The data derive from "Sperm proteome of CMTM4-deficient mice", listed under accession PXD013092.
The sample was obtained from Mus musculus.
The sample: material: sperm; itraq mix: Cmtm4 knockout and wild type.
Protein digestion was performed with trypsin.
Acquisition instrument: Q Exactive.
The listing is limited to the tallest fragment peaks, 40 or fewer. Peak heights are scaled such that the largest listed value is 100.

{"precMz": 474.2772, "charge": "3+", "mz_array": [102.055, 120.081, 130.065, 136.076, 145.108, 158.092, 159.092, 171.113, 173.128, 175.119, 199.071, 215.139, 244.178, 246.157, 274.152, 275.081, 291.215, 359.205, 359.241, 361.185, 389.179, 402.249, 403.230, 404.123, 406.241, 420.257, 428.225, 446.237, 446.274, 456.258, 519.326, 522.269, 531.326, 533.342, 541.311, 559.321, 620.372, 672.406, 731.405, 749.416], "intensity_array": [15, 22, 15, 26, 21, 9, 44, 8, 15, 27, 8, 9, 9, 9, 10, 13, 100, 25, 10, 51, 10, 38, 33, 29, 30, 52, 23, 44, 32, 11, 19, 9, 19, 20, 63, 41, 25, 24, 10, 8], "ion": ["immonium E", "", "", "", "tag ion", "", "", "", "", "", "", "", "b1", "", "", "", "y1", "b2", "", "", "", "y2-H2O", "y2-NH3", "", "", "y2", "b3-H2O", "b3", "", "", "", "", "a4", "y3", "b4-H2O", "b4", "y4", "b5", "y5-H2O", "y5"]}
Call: [+144.1021]-VDSLLESLEK[+144.1021]
Confidence: confident
Also possible: -
Modifications: an iTRAQ 4-plex tag on the N-terminus and an iTRAQ 4-plex tag on K10; Theoretical neutral mass: 1419.8064 Da; Matched intensity: 58%; Bond coverage: 9 of 9; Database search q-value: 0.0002; Taxon: Mus musculus; Precursor neutral mass: 1419.810 Da; Residues whose order the peaks leave open: none